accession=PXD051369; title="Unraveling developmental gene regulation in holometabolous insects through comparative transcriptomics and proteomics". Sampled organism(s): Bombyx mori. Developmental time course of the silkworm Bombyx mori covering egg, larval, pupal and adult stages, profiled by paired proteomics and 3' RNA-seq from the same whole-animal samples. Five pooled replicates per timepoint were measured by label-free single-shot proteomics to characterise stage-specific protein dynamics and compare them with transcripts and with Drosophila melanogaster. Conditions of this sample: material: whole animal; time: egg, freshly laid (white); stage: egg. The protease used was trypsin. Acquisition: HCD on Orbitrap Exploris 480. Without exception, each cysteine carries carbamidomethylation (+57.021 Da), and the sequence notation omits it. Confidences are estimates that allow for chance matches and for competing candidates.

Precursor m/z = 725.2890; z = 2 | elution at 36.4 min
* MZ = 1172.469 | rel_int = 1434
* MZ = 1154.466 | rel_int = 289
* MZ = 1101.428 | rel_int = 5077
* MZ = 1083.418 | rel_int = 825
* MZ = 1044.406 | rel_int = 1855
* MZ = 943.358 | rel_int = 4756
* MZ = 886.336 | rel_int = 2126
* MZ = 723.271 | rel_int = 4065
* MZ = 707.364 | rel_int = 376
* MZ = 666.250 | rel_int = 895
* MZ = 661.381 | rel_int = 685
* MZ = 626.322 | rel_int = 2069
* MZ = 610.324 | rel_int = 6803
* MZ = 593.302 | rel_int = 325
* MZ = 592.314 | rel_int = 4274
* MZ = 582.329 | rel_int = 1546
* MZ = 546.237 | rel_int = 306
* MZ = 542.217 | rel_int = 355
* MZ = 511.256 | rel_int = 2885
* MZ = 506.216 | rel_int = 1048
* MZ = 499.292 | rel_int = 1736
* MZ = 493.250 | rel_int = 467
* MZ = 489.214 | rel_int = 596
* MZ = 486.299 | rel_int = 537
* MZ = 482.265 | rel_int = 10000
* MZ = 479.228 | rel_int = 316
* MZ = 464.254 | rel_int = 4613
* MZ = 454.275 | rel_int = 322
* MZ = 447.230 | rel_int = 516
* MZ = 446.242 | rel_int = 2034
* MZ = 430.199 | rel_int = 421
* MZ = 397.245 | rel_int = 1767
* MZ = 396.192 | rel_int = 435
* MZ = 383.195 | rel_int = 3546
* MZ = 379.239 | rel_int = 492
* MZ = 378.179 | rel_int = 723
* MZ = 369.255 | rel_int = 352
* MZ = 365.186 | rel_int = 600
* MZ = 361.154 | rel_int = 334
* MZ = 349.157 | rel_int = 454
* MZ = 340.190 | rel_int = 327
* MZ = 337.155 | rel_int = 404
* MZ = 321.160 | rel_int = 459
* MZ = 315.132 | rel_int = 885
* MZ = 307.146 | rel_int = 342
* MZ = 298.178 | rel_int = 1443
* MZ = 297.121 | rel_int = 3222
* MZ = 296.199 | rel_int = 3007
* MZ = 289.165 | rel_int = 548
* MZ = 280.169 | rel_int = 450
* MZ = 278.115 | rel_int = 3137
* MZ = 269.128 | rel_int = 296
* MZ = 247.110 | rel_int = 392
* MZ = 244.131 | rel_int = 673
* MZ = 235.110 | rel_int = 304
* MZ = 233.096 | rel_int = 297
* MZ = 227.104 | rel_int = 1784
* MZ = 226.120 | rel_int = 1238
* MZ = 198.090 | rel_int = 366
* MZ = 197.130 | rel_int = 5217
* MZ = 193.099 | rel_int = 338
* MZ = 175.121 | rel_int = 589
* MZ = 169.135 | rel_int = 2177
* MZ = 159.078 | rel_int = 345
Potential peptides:
- GGYAGTGYGCGCGGR	0.99
Mods: only the fixed ones; Chemical formula: C57H84N20O21S2; Backbone bonds with an ion: 10 of 14; Specificity: one end was not made by the enzyme; Order taken from the database: G1-Y3, G11-C12
Peak annotations: 175.121 y1+ | 278.115 b3+ | 289.165 y3+ | 321.160 a4+ | 349.157 b4+ | 489.214 b6-H2O+ | 506.216 y5+ | 542.217 y11-H2O++ | 546.237 b7-H2O+ | 666.250 y6+ | 723.271 y7+ | 886.336 y8+ | 943.358 y9+ | 1044.406 y10+ | 1083.418 y11-H2O+ | 1101.428 y11+ | 1154.466 y12-H2O+ | 1172.469 y12+